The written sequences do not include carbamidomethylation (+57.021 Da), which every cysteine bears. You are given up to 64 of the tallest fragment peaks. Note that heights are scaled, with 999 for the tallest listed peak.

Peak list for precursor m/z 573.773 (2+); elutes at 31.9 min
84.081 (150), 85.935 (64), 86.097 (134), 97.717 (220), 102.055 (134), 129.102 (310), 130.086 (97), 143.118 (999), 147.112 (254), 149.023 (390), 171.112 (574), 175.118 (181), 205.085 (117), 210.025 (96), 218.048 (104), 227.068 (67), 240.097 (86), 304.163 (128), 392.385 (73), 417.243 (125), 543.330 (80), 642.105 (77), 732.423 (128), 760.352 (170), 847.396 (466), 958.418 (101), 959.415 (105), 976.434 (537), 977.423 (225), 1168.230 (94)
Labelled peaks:
86.10: L/I immonium
102.06: E immonium
143.12: a2
171.11: b2
175.12: y1
304.16: y2
417.24: y3
760.35: y6
847.40: y7
958.42: y8-H2O
959.42: y8-NH3
976.43: y8
Match: AVESNNDLER (99%)
Formula: C45H75N15O20; Calculated monoisotopic mass: 1145.5313 Da; Intensity explained: 58%; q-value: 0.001; From protein: Accessory gland protein Acp76A (Acp76A, Q9VVW1); Position in protein: 60-69

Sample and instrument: Species of origin: Drosophila melanogaster. Conditions of this sample: material: whole adult flies; extract: anti-GFP immunoprecipitate. Cleavage enzyme: trypsin. The mass spectrometer was Q Exactive.